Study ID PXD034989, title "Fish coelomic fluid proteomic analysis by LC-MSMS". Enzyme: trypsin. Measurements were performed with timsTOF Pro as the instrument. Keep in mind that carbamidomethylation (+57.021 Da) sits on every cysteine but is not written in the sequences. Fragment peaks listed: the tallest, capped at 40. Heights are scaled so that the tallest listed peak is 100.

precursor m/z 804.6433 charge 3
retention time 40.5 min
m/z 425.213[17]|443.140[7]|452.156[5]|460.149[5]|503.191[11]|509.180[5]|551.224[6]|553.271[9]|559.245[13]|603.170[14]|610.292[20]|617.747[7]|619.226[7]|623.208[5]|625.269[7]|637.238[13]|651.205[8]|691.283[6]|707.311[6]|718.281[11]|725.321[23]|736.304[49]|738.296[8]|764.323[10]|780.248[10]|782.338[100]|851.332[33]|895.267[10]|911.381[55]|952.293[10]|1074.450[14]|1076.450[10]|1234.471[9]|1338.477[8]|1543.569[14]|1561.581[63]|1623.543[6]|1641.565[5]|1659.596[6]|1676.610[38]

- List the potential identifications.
  GQYCQVDPDDCYEGDGQSYR, high, 99%

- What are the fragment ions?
  y3 (425.213), y4 (553.271), y5 (610.292), y6 (725.321), y7 (782.338), y8 (911.381), y9 (1074.450), y10 (1234.471), y10++ (617.747), y13 (1561.581), y14 (1676.610), b4 (509.180), b5 (637.238), b6 (736.304), b7 (851.332), b11 (1338.477), y6-H2O (707.311), y7-H2O (764.323), y13-H2O (1543.569), y14-NH3 (1659.596), b5-H2O (619.226), internal DPDD (443.140), internal QYC (452.156), internal CQVD (503.191), internal YCQV (551.224), internal PDDCY (651.205), internal PDDCYE (780.248)

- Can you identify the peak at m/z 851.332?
  m/z 851.332 corresponds to b7, i.e. the first 7 residues (GQYCQVD), charge 1+.

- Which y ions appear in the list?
  y3, y4, y5, y6, y7, y8, y9, y10, y13 and y14.

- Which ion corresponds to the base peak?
  The peak at m/z 782.338 is assigned to y7, which represents the last 7 residues (GDGQSYR), charge 1+.

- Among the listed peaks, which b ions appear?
  b4, b5, b6, b7 and b11.